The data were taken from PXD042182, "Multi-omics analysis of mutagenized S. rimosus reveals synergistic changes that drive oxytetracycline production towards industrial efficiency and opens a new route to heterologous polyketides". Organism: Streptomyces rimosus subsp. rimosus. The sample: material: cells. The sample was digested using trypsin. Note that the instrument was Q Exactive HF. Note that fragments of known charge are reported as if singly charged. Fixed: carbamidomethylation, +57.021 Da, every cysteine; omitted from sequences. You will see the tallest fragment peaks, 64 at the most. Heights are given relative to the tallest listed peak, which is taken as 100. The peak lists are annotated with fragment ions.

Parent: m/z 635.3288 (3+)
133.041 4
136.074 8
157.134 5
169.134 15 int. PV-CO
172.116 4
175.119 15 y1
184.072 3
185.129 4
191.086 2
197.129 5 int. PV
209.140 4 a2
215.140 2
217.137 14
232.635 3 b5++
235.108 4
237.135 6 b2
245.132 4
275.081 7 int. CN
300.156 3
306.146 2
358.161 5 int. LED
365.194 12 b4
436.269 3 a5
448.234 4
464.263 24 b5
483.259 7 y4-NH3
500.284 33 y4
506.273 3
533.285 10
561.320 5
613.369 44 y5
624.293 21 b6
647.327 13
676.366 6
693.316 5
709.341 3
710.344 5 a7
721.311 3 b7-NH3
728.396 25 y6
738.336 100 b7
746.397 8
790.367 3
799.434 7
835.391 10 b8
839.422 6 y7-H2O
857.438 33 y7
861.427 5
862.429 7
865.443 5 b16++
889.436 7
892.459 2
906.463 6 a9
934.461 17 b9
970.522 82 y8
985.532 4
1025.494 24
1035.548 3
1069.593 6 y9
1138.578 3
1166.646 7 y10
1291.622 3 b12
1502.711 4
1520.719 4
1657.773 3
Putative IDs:
1) HVGAVCNPVLEDLPVER (99%)
Modified residues: only the fixed ones | Molecular formula: C82H134N24O26S | Error: +1.3 ppm | Intensity explained: 73% | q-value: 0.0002 | Protein: Peptide deformylase (def1, A0ABY3YYM1) | Protein positions: 106-122 | Species: Streptomyces rimosus | Precursor neutral mass: 1902.965 Da | Order not shown by the fragments: H1-V2, G3-A4, P14-E16